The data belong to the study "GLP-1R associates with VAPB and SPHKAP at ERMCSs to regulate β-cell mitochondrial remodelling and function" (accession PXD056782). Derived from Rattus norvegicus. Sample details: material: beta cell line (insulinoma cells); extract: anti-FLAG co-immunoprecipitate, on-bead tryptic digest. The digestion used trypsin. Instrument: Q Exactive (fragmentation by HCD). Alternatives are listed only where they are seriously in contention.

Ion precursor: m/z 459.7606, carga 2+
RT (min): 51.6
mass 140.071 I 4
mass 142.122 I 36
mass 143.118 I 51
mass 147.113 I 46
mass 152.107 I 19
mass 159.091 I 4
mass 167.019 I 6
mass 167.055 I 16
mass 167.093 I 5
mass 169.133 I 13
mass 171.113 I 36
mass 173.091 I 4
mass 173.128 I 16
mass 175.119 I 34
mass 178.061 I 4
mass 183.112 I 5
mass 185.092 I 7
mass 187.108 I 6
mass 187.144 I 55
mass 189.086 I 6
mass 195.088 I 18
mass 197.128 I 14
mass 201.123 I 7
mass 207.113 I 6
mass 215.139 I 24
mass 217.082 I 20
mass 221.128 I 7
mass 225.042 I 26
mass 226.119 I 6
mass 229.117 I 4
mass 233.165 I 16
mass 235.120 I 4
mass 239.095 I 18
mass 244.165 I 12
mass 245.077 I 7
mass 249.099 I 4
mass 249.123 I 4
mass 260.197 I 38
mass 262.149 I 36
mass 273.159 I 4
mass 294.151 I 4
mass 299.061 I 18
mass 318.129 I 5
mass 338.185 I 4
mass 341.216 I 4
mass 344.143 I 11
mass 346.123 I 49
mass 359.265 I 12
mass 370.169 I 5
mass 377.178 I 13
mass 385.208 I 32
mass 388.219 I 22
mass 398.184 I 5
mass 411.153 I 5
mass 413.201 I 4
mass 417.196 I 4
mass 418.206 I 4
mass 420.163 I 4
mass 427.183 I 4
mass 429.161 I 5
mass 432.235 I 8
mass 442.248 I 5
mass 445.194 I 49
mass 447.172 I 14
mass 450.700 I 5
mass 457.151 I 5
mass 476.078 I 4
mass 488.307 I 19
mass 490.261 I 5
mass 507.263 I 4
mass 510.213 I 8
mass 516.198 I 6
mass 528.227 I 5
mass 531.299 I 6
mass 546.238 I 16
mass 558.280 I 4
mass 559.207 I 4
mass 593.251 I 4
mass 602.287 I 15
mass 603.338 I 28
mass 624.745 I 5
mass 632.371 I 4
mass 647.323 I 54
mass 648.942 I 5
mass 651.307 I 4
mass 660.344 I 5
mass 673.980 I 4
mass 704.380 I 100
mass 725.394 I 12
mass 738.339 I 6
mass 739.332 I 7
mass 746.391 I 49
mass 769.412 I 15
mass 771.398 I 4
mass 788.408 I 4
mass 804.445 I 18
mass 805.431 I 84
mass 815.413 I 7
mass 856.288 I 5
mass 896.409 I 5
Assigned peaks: y1 +K = 147.113, y2 +I = 260.197, y3 +V = 359.265, y4 +E = 488.307, y5 +D = 603.338, y6 +T = 704.380, y7 +T = 805.431, b2 +LT = 215.139, y7-NH3 = 788.408, b2-H2O = 197.128, b4-H2O = 413.201, a2 = 187.144, int(TTD) = 318.129, int(DEV) = 344.143, int(TDE) = 346.123, int(TDEV) = 445.194, int(TTDE) = 447.172
Suggested sequence: LTTDEVIK
Reliability: 99%
Next best: nothing close
Precursor mass error: -0.3 ppm
Explained intensity: 38%
Bond coverage: 7 of 7
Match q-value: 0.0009
Taxon: Rattus norvegicus